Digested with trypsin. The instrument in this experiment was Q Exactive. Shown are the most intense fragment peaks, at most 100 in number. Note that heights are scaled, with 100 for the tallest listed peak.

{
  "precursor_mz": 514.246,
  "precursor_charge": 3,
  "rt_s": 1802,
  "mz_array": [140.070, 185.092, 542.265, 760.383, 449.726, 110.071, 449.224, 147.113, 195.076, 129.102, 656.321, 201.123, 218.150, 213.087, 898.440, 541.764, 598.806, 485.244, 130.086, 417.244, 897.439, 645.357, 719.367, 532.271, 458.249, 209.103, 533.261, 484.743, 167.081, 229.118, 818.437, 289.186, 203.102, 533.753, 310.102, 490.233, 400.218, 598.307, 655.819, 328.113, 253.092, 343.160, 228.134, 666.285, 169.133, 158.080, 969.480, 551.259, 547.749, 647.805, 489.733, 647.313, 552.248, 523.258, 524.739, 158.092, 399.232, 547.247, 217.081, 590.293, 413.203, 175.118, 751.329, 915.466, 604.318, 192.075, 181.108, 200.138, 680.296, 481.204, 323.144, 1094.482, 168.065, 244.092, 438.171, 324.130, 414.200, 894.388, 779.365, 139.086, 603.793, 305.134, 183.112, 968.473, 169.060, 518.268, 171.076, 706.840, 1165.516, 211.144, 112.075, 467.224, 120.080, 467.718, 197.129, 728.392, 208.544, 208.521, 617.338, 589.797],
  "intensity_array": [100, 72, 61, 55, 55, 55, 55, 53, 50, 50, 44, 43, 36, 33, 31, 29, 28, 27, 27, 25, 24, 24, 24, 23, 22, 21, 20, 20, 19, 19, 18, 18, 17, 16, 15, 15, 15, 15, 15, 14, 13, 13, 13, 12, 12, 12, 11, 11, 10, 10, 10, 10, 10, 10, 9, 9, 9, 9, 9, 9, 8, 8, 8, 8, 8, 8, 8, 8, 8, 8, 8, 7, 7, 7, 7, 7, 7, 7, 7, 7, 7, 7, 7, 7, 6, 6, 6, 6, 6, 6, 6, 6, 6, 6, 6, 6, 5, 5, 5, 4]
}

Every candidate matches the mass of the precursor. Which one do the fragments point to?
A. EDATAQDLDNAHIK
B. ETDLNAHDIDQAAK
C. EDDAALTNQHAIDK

B, that is, ETDLNAHDIDQAAK. Matching the b and y ions to the spectrum gives 1 for A, 14 for B and 1 for C.

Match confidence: high, 99%
Ions assigned:
y7 760.383
y8 2+ M+1 449.726
imm. H 110.071
y8 2+ 449.224
y1 147.113
y1-H2O 129.102
y2-NH3 201.123
y2 218.150
b2-H2O 213.087
y10 2+ 541.764
y1-NH3 130.086
y4 417.244
y8 897.439
y6 645.357
y5 532.271
y9 2+ 484.743
y3 289.186
a2 203.102
y4-NH3 400.218
y11 2+ 598.307
y12 2+ 655.819
b3-H2O 328.113
int DLN 343.160
y12-NH3 2+ 647.313
y4-H2O 399.232
y2-H2O 200.138
int HDID 481.204
int NAH 323.144
int NAHD 438.171
int AHD 324.130
int DLNA 414.200
y9 968.473
y11-NH3 2+ 589.797